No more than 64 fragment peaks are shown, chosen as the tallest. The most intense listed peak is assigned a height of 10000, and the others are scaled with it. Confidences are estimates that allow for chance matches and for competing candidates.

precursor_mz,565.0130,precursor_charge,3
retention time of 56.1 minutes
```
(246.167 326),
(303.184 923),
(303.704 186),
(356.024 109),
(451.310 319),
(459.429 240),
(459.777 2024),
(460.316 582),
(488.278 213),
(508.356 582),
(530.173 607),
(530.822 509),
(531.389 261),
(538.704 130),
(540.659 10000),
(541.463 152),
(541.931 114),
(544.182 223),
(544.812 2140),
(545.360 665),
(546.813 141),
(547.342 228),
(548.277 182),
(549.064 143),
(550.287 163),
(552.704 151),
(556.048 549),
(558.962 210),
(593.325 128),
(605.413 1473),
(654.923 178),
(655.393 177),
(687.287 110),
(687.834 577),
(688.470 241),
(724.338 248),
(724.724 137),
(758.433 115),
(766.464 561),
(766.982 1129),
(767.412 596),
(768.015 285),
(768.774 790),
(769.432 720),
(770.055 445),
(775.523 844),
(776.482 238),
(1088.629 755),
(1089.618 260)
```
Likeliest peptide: [TMTpro]-RIAGTDGLPGK[TMTpro] (99%)
Mods: a TMTpro tag on the N-terminus and a TMTpro tag on K11; Molecular formula: C62[13C]14H131N17[15N]4O21; Monoisotopic mass: 1692.0179 Da; Explained intensity: 28%; Backbone bonds with an ion: 5 of 10; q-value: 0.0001; Protein: Peptidase S45, penicillin amidase (KY5_0653c, A0A291Q1Q8); Protein positions: 562-572; Species: Streptomyces formicae; Residues the ladder does not order: R1-D6
Fragment matches: {"y2-NH3^2+": 246.167, "y1": 451.310, "b6^2+": 459.777, "b7^2+": 488.278, "y2": 508.356, "b8^2+": 544.812, "y3": 605.413, "y5": 775.523, "b8": 1088.629, "b8 isotope": 1089.618}

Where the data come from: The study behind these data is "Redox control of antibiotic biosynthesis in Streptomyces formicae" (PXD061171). The sample was taken from Streptomyces formicae. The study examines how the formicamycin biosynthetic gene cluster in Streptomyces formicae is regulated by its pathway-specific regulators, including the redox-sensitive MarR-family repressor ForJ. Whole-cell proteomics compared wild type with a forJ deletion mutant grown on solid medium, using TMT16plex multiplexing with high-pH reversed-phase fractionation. Experimental condition: material: whole-cell biomass; medium: SFM agar; time: 5 days growth. Protease for the digest: trypsin. Mass spectrometer: Orbitrap Eclipse. Fragmentation method: CID.